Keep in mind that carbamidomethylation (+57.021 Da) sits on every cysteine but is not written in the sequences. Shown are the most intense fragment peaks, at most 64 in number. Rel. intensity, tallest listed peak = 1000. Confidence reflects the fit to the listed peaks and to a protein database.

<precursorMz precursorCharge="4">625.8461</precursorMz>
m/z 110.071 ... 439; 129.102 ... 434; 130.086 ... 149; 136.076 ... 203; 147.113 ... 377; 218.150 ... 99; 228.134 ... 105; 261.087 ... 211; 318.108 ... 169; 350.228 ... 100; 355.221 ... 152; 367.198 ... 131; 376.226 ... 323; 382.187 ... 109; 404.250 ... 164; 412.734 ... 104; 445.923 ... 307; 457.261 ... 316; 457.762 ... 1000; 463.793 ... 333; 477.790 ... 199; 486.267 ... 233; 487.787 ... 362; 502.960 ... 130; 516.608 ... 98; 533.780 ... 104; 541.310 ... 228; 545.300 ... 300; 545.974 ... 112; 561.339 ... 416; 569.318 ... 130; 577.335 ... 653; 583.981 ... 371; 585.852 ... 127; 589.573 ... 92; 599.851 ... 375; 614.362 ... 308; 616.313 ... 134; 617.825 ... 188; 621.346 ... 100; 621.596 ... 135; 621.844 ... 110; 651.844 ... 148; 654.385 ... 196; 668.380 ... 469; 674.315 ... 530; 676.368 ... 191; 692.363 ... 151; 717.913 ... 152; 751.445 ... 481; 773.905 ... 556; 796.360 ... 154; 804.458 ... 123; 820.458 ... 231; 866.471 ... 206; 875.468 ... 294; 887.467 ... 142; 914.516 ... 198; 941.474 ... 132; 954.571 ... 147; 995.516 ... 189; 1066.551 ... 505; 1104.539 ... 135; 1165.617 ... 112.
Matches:
1) RLTDKINIPFHVAEDPLHSVAK (prob. 99%)
Modified residues: none | Elemental formula: C113H182N32O32 | Calculated mass: 2499.3598 Da | Share of listed intensity explained: 53% | From protein: Cell shape-determining protein MreB (mreB, A0A0S3ULS5) | Protein positions: 314-335 | Organism: Prevotella intermedia
Interpreted peaks:
110.071  imm. H
129.102  y1-H2O
130.086  y1-NH3
147.113  y1
218.150  y2
228.134  IN internal
355.221  b6-H2O²⁺
376.226  y7²⁺
382.187  PFH internal
404.250  y4
412.734  b7-NH3²⁺
445.923  b11³⁺
477.790  b8²⁺
486.267  b4
533.780  y10²⁺
541.310  y5
583.981  b15³⁺
599.851  b10²⁺
614.362  b5
621.346  precursor-H2O⁴⁺
621.596  precursor-NH3⁴⁺
621.844  precursor-NH3⁴⁺+i
651.844  y12²⁺
668.380  b11²⁺
717.913  b12²⁺
751.445  y7
773.905  y14²⁺
866.471  y8
875.468  b15²⁺
887.467  y16²⁺
954.571  b8
995.516  y9
1066.551  y10
1165.617  y11

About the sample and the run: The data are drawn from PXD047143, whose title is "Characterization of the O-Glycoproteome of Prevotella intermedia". Sampled organism(s): Prevotella intermedia ATCC 25611 = DSM 20706. Sample details: strain: ATCC 25611. Proteins were proteolysed with trypsin. Measurements were performed with Orbitrap Fusion Lumos as the instrument.